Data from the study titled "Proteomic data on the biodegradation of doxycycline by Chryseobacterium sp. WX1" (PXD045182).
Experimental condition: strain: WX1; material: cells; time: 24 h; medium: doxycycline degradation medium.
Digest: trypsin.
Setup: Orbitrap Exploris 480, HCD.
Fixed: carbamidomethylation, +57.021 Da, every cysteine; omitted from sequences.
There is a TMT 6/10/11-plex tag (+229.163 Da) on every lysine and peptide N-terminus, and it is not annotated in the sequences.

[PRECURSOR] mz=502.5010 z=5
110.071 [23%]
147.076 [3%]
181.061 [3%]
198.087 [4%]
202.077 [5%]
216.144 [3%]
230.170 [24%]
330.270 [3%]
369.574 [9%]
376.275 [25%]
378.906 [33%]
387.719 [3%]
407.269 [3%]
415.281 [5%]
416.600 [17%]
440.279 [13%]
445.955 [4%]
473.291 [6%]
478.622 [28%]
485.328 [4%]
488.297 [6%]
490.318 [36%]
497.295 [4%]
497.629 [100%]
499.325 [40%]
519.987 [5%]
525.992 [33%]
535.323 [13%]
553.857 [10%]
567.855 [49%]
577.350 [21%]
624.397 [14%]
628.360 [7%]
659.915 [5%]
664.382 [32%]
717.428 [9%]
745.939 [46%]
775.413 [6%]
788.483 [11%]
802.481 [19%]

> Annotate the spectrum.
y1 +K: 376.28
y2 +N: 490.32
y3 +S: 577.35
y4 +S: 664.38
b3^2 +EKL: 415.28
b5^2 +PA: 499.33
b6^2 +H: 567.86
b6^3: 378.91
b7^2 +L: 624.40
b7^3: 416.60
b8^2 +A: 659.92
b8^3: 440.28
b9^2 +D: 717.43
b9^3: 478.62
b10^2 +G: 745.94
b10^3: 497.63
b11^2 +L: 802.48
b11^3: 535.32
y2-NH3: 473.29
y5-NH3: 775.41
y5-H2O^2: 387.72
immonium H: 110.07
whole tag: 230.17

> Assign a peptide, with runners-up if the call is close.
EKLPAHLADGLIQSSNK
Estimated confidence: 99%

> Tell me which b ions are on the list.
b3, b5, b6, b7, b8, b9, b10 and b11.

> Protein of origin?
IucA/IucC family siderophore biosynthesis protein (EU348_10535, A0A411DMM2, Chryseobacterium indologenes), residues 475 to 491 (shared; other genes: 1).

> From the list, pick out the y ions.
y1, y2, y3 and y4.

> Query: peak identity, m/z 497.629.
It is b10^3 at m/z 497.629: the first 10 residues (EKLPAHLADG), charge 3+.